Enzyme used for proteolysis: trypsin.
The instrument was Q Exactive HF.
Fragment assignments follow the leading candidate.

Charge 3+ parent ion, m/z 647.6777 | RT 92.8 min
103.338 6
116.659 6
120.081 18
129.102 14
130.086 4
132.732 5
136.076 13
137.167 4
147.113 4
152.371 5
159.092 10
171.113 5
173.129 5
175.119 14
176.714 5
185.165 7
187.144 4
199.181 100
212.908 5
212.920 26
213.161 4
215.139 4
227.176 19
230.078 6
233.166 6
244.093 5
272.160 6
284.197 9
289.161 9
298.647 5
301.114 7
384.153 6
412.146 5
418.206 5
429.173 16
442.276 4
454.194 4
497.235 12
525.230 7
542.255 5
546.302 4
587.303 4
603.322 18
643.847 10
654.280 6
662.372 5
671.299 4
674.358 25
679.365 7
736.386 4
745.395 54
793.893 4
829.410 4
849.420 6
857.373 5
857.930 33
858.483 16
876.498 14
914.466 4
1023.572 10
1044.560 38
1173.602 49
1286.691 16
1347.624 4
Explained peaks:
175.119,y1 +R
289.161,y2 +N
418.206,y3 +E
546.302,y4 +K
603.322,y5 +G
674.358,y6 +A
745.395,y7 +A
858.483,y8 +I
1044.560,y9 +W
1173.602,y10 +E
587.303,y10 2+
1286.691,y11 +I
643.847,y11 2+
679.365,y12 2+ +A
736.386,y13 2+ +N
793.893,y14 2+ +D
857.930,y16 2+ +GA
914.466,y17 2+ +I
227.176,b2 +LI
284.197,b3 +G
849.420,y16-NH3 2+
199.181,a2
171.113,int(IG)
230.078,int(DN)
244.093,int(EN)
301.114,int(ADN)
159.092,imm. W
Proposed peptide: LIGADNAIEWIAAGKENR 0.99
Molecular formula: C85H137N25O27; Theoretical neutral mass: 1940.0116 Da; Bonds covered: 17 of 17; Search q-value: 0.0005; Residues the ladder does not order: none